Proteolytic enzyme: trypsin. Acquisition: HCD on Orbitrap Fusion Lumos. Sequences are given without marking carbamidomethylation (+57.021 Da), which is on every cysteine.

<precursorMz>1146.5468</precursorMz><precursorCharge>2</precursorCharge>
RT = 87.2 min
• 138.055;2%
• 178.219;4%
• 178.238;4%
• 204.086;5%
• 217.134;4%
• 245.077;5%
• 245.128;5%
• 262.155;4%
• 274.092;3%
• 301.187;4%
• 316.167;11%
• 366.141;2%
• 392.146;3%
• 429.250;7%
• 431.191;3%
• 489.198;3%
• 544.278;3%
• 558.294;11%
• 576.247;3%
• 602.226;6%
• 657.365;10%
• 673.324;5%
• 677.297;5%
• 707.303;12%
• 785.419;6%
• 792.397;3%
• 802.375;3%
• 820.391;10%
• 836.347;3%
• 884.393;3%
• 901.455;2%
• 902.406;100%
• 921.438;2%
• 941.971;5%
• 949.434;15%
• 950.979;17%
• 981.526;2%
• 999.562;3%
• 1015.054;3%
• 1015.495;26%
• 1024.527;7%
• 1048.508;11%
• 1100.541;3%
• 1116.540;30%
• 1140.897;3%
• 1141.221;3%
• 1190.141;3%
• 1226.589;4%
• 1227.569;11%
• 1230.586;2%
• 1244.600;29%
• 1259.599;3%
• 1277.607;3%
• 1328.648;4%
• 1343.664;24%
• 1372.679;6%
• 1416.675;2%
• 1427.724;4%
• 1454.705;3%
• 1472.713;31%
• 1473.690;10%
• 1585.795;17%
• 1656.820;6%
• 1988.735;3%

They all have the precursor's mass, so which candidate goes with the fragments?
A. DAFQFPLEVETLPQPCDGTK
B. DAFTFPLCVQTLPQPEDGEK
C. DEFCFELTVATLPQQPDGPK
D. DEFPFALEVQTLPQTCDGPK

The answer is D, DEFPFALEVQTLPQTCDGPK. A count of matched b and y ions gives 6 for A, 1 for B, 5 for C and 21 for D.

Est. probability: 99%
Peak assignments:
217.134  int. FP-CO
245.077  b2+
245.128  int. FP
301.187  y3+
316.167  int. PFA
392.146  b3+
429.250  int. PFAL
489.198  b4+
558.294  int. PFALE
576.247  y5+
602.226  int. PQTCD
657.365  int. PFALEV
677.297  y6+
707.303  b6+
792.397  a7+
802.375  b7-H2O+
820.391  b7+
884.393  y8-H2O+
902.406  y8+
921.438  a8+
941.971  y17-H2O++
949.434  b8+
950.979  y17++
1015.495  y9+
1024.527  y18++
1048.508  b9+
1116.540  y10+
1226.589  y11-H2O+
1227.569  y11-NH3+
1244.600  y11+
1259.599  b11-H2O+
1277.607  b11+
1343.664  y12+
1372.679  b12-H2O+
1454.705  y13-H2O+
1472.713  y13+
1585.795  y14+
1656.820  y15+